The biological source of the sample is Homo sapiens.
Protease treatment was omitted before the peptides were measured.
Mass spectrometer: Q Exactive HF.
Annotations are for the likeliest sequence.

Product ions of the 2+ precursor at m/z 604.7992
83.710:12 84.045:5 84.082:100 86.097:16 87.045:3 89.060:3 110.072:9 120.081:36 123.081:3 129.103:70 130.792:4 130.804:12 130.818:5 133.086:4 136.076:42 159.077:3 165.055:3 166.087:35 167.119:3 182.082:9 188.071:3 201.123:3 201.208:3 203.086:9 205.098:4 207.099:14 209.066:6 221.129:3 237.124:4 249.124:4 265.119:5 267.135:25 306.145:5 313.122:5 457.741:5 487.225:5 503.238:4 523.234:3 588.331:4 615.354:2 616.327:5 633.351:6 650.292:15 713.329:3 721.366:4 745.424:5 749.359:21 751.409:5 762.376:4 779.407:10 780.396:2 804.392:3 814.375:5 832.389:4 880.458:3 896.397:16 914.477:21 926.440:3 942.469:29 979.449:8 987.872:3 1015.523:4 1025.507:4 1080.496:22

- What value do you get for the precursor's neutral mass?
  1207.584 Da; that is (m/z − 1.00728) times 2.

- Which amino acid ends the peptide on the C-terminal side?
  Phenylalanine [F].

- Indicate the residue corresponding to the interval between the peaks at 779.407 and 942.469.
  Gap: 163.062 | Match: tyrosine (Y) | Residue mass: 163.063

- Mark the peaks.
  84.045: imm E-H2O, 84.082: imm K-NH3, 120.081: imm F, 136.076: imm Y, 166.087: y1, 249.124: y2-H2O, 267.135: y2, 751.409: a6, 762.376: b6-NH3, 779.407: b6, 914.477: a7, 942.469: b7, 979.449: y7, 1025.507: b8-H2O, 1080.496: y8

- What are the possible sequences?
  KTTREYYTF
Confidence in the match: 0.99
Other contenders: none

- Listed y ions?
  y1, y2, y7 and y8.

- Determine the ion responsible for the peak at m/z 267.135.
  For m/z 267.135, the assignment is y2: the last 2 residues (TF), charge 1+.

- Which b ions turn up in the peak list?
  b6 and b7.

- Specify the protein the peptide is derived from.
  Calcium-binding and coiled-coil domain-containing protein 2 (CALCOCO2, Q13137), residues 64 to 72.